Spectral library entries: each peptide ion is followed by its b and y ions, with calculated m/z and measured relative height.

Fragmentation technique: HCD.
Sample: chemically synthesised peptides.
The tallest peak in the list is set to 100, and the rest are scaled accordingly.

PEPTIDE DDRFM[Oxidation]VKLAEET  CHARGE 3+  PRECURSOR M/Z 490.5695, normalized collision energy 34
120.066 <100> = y1
231.061 <1> = b2
341.137 <4> = b5++
387.162 <5> = b3
390.671 <1> = b6++
454.718 <3> = b7++
511.260 <10> = b8++
534.231 <6> = b4
546.779 <9> = b9++
611.300 <6> = b10++
675.822 <1> = b11++
681.266 <10> = b5
780.334 <23> = b6
908.429 <4> = b7
1021.514 <1> = b8

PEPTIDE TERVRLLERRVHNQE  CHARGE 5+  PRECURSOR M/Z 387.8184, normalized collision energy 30
148.060 <100> = y1
231.098 <10> = b2
321.688 <21> = b5++
333.198 <6> = b8+++
385.232 <9> = b9+++
437.265 <93> = b10+++
470.288 <41> = b11+++
499.293 <60> = b8++
515.974 <37> = b12+++
553.989 <59> = b13+++

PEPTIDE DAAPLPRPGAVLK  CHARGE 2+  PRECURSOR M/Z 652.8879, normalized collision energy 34
147.113 <90> = y1
187.071 <100> = b2
258.108 <26> = b3
260.197 <54> = y2
355.161 <14> = b4
359.265 <3> = y3
419.269 <10> = y8++
468.245 <3> = b5
475.811 <2> = y9++
487.324 <5> = y5
524.337 <72> = y10++
559.856 <27> = y11++
584.377 <7> = y6
595.374 <9> = y12++
721.399 <3> = b7
837.531 <45> = y8
946.510 <9> = b10
950.615 <8> = y9
1045.579 <19> = b11
1047.667 <53> = y10
1118.704 <4> = y11
1158.663 <12> = b12

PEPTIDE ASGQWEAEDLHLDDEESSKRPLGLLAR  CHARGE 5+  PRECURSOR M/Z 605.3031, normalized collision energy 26
159.076 <76> = b2
175.119 <11> = y1
344.156 <34> = b4
399.919 <16> = y11+++
442.933 <16> = y12+++
485.947 <10> = y13+++
524.290 <11> = y14+++
530.236 <9> = b5
646.013 <25> = y17+++
683.708 <24> = y18+++
722.050 <25> = y19+++
765.064 <40> = y20+++
785.931 <15> = y14++
788.743 <100> = y21+++
831.758 <62> = y22+++
893.784 <71> = y23+++
899.987 <15> = y16++

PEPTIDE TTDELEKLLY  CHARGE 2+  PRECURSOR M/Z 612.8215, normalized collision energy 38
182.081 <100> = y1
203.103 <65> = b2
295.165 <32> = y2
318.130 <28> = b3
447.172 <31> = b4
536.344 <31> = y4
560.256 <23> = b5
665.387 <14> = y5
689.299 <21> = b6
778.471 <6> = y6
817.394 <14> = b7
907.513 <5> = y7
930.478 <56> = b8
1022.540 <8> = y8
1043.562 <6> = b9

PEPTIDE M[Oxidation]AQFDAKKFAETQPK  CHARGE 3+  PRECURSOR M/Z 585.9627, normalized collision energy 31
147.113 <14> = y1
219.080 <43> = b2
244.166 <86> = y2
347.138 <39> = b3
372.224 <3> = y3
410.714 <7> = y7++
468.734 <8> = b8++
473.272 <32> = y4
474.761 <34> = y8++
494.207 <4> = b4
538.809 <11> = y9++
542.268 <7> = b9++
574.327 <57> = y10++
577.787 <4> = b10++
602.314 <28> = y5
609.234 <8> = b5
631.841 <31> = y11++
642.308 <2> = b11++
673.352 <55> = y6
680.271 <2> = b6
705.375 <100> = y12++
756.861 <4> = b13++
769.404 <73> = y13++
804.923 <56> = y14++
820.420 <67> = y7
936.461 <3> = b8
948.515 <21> = y8
1076.610 <2> = y9
1147.647 <2> = y10

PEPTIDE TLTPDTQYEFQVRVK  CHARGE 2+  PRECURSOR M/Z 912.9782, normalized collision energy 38
147.113 <9> = y1
215.139 <100> = b2
246.181 <6> = y2
316.187 <13> = b3
402.282 <24> = y3
501.351 <17> = y4
629.409 <27> = y5
649.349 <4> = y10++
755.388 <7> = y12++
776.478 <58> = y6
905.520 <48> = y7
1068.584 <79> = y8
1196.642 <29> = y9
1297.690 <57> = y10
1412.717 <25> = y11
1509.770 <57> = y12
1610.817 <7> = y13

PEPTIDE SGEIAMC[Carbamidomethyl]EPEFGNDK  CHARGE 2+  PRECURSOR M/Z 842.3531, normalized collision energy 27
147.113 <6> = y1
274.103 <75> = b3
387.187 <14> = b4
433.204 <13> = y4
458.225 <32> = b5
580.273 <12> = y5
589.265 <7> = b6
806.368 <86> = y7
935.411 <22> = y8
1095.441 <76> = y9
1226.482 <81> = y10
1297.519 <100> = y11

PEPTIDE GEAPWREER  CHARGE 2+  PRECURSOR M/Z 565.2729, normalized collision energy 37
175.119 <50> = y1
187.071 <77> = b2
258.108 <10> = b3
295.156 <2> = y4++
304.162 <55> = y2
355.161 <2> = b4
388.196 <1> = y5++
433.204 <11> = y3
436.722 <26> = y6++
472.241 <100> = y7++
536.762 <2> = y8++
589.305 <1> = y4
697.342 <11> = b6
775.385 <2> = y5
826.384 <14> = b7
872.437 <4> = y6
943.474 <1> = y7
955.427 <10> = b8

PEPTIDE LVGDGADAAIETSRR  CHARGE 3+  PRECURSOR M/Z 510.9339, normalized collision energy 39
175.119 <34> = y1
209.630 <1> = y3++
213.160 <19> = b2
260.154 <5> = y4++
270.181 <1> = b3
324.675 <2> = y5++
331.220 <1> = y2
381.217 <6> = y6++
385.208 <1> = b4
416.735 <8> = y7++
418.252 <2> = y3
442.230 <1> = b5
452.254 <100> = y8++
509.767 <11> = y9++
519.300 <10> = y4
545.286 <6> = y10++
573.797 <98> = y11++
628.294 <1> = b7
631.310 <32> = y12++
648.342 <8> = y5
659.821 <99> = y13++
709.355 <20> = y14++
761.426 <5> = y6
832.464 <5> = y7
903.501 <3> = y8
1018.528 <2> = y9
1146.586 <1> = y11

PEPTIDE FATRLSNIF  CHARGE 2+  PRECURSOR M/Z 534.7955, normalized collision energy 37
166.086 <51> = y1
219.113 <9> = b2
238.634 <1> = b4++
279.170 <5> = y2
295.176 <1> = b5++
320.160 <1> = b3
338.692 <1> = b6++
393.213 <1> = y3
395.714 <1> = b7++
452.256 <1> = b8++
476.262 <10> = b4
589.346 <4> = b5
676.378 <10> = b6
749.430 <1> = y6
790.421 <100> = b7
850.478 <9> = y7
903.505 <5> = b8
921.515 <5> = y8

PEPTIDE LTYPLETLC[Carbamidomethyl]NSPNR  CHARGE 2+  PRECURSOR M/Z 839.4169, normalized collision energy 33
175.119 <9> = y1
215.139 <16> = b2
289.162 <1> = y2
378.202 <1> = b3
386.215 <19> = y3
473.247 <17> = y4
475.255 <4> = b4
587.290 <17> = y5
602.293 <1> = y10++
650.819 <48> = y11++
717.382 <2> = b6
732.351 <27> = y12++
747.320 <44> = y6
860.404 <29> = y7
961.452 <59> = y8
1090.495 <66> = y9
1203.579 <31> = y10
1300.631 <100> = y11
1463.695 <9> = y12
1564.742 <2> = y13

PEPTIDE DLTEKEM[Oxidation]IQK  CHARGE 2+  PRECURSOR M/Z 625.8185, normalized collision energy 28
147.113 <37> = y1
229.118 <44> = b2
275.171 <23> = y2
330.166 <22> = b3
388.255 <8> = y3
396.718 <5> = y6++
432.194 <6> = b7++
459.209 <6> = b4
461.239 <7> = y7++
488.736 <3> = b8++
511.763 <100> = y8++
535.291 <12> = y4
552.766 <3> = b9++
568.305 <52> = y9++
664.333 <31> = y5
716.346 <10> = b6
792.428 <34> = y6
863.382 <17> = b7
921.471 <31> = y7
976.466 <24> = b8
1022.519 <41> = y8
1104.524 <16> = b9

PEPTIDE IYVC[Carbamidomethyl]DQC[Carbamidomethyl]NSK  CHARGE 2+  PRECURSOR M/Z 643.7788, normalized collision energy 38
147.113 <9> = y1
234.145 <18> = y2
277.155 <100> = b2
348.188 <31> = y3
376.223 <3> = b3
456.171 <7> = y7++
505.705 <1> = y8++
508.218 <49> = y4
636.277 <33> = y5
751.304 <46> = y6
911.335 <96> = y7
1010.403 <61> = y8
1173.466 <12> = y9